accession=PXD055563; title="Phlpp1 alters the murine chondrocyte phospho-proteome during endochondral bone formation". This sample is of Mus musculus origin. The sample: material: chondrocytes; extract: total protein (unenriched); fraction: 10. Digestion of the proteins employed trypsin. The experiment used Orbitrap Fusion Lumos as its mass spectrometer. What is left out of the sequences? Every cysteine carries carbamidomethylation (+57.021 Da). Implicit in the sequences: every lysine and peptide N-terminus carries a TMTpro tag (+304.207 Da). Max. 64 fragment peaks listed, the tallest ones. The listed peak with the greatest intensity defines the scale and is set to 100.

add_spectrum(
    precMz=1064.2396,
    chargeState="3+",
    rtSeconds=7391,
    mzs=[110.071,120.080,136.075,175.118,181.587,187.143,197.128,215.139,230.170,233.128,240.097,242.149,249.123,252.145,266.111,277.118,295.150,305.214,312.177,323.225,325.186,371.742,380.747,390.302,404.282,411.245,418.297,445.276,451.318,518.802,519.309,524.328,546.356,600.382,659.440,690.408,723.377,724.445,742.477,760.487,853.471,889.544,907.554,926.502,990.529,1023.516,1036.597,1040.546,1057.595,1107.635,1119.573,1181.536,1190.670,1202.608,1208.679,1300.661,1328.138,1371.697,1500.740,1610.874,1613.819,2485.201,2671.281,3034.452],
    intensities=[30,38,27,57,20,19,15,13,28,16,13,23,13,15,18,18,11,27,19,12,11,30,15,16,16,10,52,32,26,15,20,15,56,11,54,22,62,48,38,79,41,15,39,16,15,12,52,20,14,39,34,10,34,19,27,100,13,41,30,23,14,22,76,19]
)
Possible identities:
#1 IQLTFEATLQQLEAPYNSDTVLVHR 0.99
Monoisotopic mass: 3189.6995 Da; Intensity explained: 63%; Bond coverage: 19 of 24; Protein: Lysine-specific histone demethylase 1A (Kdm1a, Q6ZQ88); Position in protein: 228-252; Organism: Mus musculus; Measured neutral mass: 3189.697 Da
Annotated peaks: H immonium 110.07 | F immonium 120.08 | Y immonium 136.08 | y(1) 175.12 | internal LT-CO 187.14 | internal LT-H2O 197.13 | internal LT 215.14 | internal QL 242.15 | internal TF 249.12 | internal FE 277.12 | y(2)-NH3 295.15 | whole tag 305.21 | y(2) 312.18 | a(1) 390.30 | y(3) 411.25 | b(1) 418.30 | y(4) 524.33 | b(2) 546.36 | b(3) 659.44 | y(6) 724.45 | b(4)-H2O 742.48 | b(4) 760.49 | b(5)-H2O 889.54 | b(5) 907.55 | y(8) 926.50 | y(9)-NH3 1023.52 | b(6) 1036.60 | y(9) 1040.55 | b(7) 1107.64 | b(8)-H2O 1190.67 | b(8) 1208.68 | y(11) 1300.66 | y(12) 1371.70 | y(13) 1500.74 | y(14) 1613.82